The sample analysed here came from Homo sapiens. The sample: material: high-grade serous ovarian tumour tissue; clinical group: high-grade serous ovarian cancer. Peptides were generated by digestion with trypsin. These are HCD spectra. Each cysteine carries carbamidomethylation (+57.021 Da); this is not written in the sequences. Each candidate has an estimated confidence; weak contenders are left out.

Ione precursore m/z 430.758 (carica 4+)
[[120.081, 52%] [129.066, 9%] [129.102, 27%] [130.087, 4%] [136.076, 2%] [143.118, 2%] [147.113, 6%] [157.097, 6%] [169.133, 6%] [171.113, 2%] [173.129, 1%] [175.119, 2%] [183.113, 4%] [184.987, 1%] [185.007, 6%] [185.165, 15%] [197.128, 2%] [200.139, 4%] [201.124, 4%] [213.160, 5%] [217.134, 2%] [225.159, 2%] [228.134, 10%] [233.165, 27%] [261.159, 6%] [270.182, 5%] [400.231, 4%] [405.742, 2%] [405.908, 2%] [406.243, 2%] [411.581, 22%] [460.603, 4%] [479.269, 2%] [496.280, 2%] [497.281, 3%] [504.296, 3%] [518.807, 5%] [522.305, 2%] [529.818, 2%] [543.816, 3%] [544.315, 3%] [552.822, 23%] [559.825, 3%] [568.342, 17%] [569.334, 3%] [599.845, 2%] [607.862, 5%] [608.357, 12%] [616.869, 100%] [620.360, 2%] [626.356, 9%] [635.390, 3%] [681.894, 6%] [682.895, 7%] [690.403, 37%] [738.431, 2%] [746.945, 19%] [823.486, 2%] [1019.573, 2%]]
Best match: AGVIFPVGRLMRYLK - weak, 45% / AGVIFPVGRMLRYIK - weak, 45%
Neutral mass: 1719.003 Da
Marked peaks (first sequence): y1 +K at 147.11; y6 at 823.49; y8++ +GR at 518.81; y9++ +V at 568.34; y10++ +P at 616.87; y10+++ at 411.58; y11++ +F at 690.40; y11+++ at 460.60; y12++ +I at 746.95; b2 +AG at 129.07; b3 +V at 228.13; y1-H2O at 129.10; y1-NH3 at 130.09; y8-NH3 at 1019.57; y9-NH3++ at 559.83; y10-NH3++ at 608.36; y11-NH3++ at 681.89; y12-NH3++ at 738.43; a3 at 200.14; int GV at 157.10; int PV-CO at 169.13; int VI-CO at 185.17; int PV at 197.13; int VI at 213.16; int IF-CO at 233.17; int IF at 261.16; int GVI at 270.18; F immonium at 120.08; Y immonium at 136.08